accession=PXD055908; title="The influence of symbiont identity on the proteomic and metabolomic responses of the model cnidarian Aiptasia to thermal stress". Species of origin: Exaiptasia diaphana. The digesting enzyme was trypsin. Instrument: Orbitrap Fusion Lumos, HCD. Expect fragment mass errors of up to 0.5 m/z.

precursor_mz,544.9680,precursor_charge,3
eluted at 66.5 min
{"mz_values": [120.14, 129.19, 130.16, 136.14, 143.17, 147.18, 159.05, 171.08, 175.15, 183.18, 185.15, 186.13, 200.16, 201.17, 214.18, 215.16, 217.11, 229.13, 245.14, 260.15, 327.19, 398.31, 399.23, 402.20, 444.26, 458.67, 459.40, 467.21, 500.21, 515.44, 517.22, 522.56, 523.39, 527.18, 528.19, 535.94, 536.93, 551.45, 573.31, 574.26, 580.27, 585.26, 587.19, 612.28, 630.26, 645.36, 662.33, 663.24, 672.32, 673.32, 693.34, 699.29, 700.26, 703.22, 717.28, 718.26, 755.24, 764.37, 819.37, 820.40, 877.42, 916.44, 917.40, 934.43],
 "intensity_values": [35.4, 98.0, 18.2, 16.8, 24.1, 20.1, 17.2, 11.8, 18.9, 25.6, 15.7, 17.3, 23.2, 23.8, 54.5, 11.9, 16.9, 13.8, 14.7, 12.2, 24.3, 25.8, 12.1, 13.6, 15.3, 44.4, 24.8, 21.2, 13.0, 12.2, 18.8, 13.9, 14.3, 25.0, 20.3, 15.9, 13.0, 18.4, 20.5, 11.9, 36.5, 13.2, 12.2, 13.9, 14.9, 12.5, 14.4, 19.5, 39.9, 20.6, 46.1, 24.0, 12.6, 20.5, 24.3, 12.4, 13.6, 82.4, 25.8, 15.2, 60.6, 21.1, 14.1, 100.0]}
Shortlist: {"(cam)-KEVESSPFVEALLK": "35%", "KE(cam)VESSPFVEALLK": "15%", "KEVE(cam)SSPFVEALLK": "10%", "K(cam)EVESSPFVEALLK": "5%", "something else": "35%"}
Fragment assignments, assuming the first: 120.14 [imm. F]; 147.18 [y1]; 186.13 [b1]; 260.15 [y2]; 444.26 [y4]; 458.67 [y8^2]; 573.31 [y5]; 612.28 [b5-H2O]; 630.26 [b5]; 672.32 [y6]; 673.32 [y6 M+1]; 699.29 [b6-H2O]; 700.26 [b6-H2O M+1]; 717.28 [b6]; 718.26 [b6 M+1]; 819.37 [y7]; 820.40 [y7 M+1]; 916.44 [y8]; 917.40 [y8 M+1]